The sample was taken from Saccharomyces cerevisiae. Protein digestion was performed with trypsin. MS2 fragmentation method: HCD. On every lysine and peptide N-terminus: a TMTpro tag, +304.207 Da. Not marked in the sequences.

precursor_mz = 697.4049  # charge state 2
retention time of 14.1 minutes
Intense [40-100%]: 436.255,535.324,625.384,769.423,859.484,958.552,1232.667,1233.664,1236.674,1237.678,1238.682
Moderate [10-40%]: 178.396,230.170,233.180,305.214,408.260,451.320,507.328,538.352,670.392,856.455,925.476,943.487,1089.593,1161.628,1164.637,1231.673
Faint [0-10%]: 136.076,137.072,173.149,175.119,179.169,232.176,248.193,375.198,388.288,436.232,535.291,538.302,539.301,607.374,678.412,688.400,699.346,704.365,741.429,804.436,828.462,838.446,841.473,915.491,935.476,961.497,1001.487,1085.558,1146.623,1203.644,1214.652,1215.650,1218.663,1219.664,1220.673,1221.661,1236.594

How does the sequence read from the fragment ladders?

Precursor m/z = 697.4049, charge = 2+, neutral mass = 1392.795 Da.

y series, C-terminal end first, starting from the mass of water plus a proton (19.018):
y1 451.320: +432.302 = K(+304.21)
y2 538.352: +87.032 = S
y3 625.384: +87.032 = S
y5 859.484: +234.100 = perhaps A + Y, or F + S, or H + P (order unknown)
y6 958.552: +99.068 = V
Gap between the last y ion and the whole peptide (MH+): 435.25 = M with the terminal +304.21

b series, N-terminal end first, starting from the mass of a proton (1.007):
b1 436.255: +435.248 = M with the terminal +304.21
b2 535.324: +99.069 = V
b4 769.423: +234.099 = perhaps A + Y, or F + S, or H + P (order unknown)
b5 856.455: +87.032 = S
b6 943.487: +87.032 = S
Step from the final b ion to the whole peptide (MH+ - H2O): 432.30 = K(+304.21)

Partial sequence: MV{234.099}SSK.

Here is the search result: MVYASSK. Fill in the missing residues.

- YA: calculated 234.100, observed 234.099
Whole peptide: calculated 1392.793 Da, measured 1392.795.

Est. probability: 98%
Ion assignments:
136.076: imm Y
305.214: tag ion
408.260: a1
436.255: b1
451.320: y1
507.328: a2
535.324: b2
538.352: y2
607.374: y3-H2O
625.384: y3
670.392: a3
678.412: y4-H2O
688.400: prec-H2O++
741.429: a4
769.423: b4
828.462: a5
838.446: b5-H2O
841.473: y5-H2O
856.455: b5
859.484: y5
915.491: a6
925.476: b6-H2O
943.487: b6
958.552: y6